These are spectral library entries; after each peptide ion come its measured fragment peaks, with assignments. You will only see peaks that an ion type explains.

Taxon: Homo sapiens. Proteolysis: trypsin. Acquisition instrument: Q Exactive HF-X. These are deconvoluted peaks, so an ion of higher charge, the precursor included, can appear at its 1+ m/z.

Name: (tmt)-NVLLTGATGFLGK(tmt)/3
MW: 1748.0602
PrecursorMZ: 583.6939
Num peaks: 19
120.0810 471 imm. F
159.0768 70 internal TG
230.1708 419 cleaved tag
261.1626 48 internal FL
344.2137 92 b1
376.2766 266 y1
415.2873 63 a2
433.2982 999 y2
443.2826 288 b2
546.3828 359 y3
556.3671 596 b3
669.4512 320 b4
693.4520 90 y4
750.4755 136 y5
752.4892 165 b5-H2O
770.5010 203 b5
809.5101 232 b6-H2O
827.5203 209 b6
1056.6278 52 b9
Certainty: 99%

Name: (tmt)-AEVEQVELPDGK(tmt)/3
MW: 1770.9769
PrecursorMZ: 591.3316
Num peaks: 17
101.0712 170 imm. Q
102.0552 228 imm. E
230.1710 999 cleaved tag
273.2133 93 a1
301.2082 158 b1
376.2768 355 y1
402.2566 96 a2
430.2514 425 b2
433.2985 640 y2
529.3202 441 b3
548.3259 395 y3
645.3790 921 y4
658.3631 613 b4
758.4230 93 a5
786.4225 733 b5
885.4913 164 b6
1014.5350 183 b7
Certainty: 99%